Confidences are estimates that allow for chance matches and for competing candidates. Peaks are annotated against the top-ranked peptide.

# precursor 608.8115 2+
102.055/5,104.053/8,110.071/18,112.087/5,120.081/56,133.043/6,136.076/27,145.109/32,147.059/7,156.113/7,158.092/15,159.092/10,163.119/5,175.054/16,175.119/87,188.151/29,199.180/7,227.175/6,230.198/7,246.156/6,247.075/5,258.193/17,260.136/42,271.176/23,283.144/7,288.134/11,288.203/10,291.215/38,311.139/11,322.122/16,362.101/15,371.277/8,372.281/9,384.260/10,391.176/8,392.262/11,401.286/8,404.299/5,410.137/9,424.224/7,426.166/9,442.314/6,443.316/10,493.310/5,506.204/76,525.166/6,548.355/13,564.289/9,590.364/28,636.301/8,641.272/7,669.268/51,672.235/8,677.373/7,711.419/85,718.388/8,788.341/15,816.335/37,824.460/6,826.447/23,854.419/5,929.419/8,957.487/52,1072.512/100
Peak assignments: imm(M) (104.053) | imm(R-17) (112.087) | imm(F) (120.081) | imm(Y) (136.076) | cleaved tag (145.109) | y1-17 (158.092) | y1 (175.119) | int LL-28 (199.180) | int LL (227.175) | int MD (247.075) | b1 (260.136) | y2-17 (271.176) | int YF-28 (283.144) | y2 (288.203) | int YF (311.139) | y3-17 (384.260) | b2 (391.176) | y3 (401.286) | int MDY (410.137) | int YFL (424.224) | int DYF (426.166) | b3 (506.204) | y4 (548.355) | a4 (641.272) | b4 (669.268) | y5 (711.419) | a5 (788.341) | b5 (816.335) | y6 (826.447) | b6 (929.419) | y7 (957.487)
Call: (+144.10)-DMDYFLLR (very strong)
Modifications: an iTRAQ 4-plex tag on the N-terminus | Error: +0.4 ppm | Explained intensity: 62% | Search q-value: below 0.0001 | Protein: Cilia- and flagella-associated protein 100 (Cfap100, Q80VN0)

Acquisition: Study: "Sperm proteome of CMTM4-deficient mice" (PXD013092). Organism(s): Mus musculus. Experimental condition: material: sperm; itraq mix: Cmtm4 knockout and wild type. The enzyme used for digestion was trypsin. Note that the instrument was Q Exactive.